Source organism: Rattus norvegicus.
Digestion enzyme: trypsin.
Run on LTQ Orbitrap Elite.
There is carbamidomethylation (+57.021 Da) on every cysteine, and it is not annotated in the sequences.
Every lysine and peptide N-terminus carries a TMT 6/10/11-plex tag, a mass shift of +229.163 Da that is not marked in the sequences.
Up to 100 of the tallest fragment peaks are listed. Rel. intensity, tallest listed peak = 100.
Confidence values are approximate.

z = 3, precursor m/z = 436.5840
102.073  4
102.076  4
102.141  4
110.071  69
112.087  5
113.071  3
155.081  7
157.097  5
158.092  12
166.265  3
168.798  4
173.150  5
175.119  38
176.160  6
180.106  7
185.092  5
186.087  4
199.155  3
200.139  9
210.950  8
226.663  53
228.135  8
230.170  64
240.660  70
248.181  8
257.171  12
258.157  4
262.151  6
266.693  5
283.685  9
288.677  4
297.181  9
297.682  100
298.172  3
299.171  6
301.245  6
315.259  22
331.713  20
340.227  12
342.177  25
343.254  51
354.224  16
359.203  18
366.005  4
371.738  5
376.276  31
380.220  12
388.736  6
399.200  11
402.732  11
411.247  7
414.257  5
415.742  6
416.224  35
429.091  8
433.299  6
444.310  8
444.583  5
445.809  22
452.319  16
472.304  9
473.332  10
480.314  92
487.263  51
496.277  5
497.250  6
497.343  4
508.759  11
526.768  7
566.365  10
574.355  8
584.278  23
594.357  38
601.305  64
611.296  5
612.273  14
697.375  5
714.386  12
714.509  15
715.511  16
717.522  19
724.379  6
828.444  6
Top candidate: LHNLNAGPSR (very high)
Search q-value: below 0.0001
From protein: Glycerol-3-phosphate dehydrogenase, mitochondrial (Gpd2, P35571)
Location: 454-463
Species: Rattus norvegicus
Observed mass: 1306.730 Da
Order not fixed by the main ion series: none
Explained peaks:
b3++: 297.682
b2: 480.314
b2++: 240.660
H immonium: 110.071
intact tag: 230.170
y6: 601.305
b1: 343.254
y5: 487.263
y1: 175.119
b3: 594.357
y4: 416.224
y3-NH3: 342.177
y6-NH3: 584.278
a1: 315.259
y3: 359.203
b4++: 354.224
a2: 452.319
y1-NH3: 158.092
y7: 714.386
b5-NH3++: 402.732
y4-NH3: 399.200
a3: 566.365
internal NL-CO: 200.139
internal NL: 228.135
y3++: 180.106
b5++: 411.247
internal GP: 155.081
y2: 262.151
internal LNA: 299.171
internal PS: 185.092
R-NH3 immonium: 112.087
internal PS-CO: 157.097
b3-H2O++: 288.677
internal NA: 186.087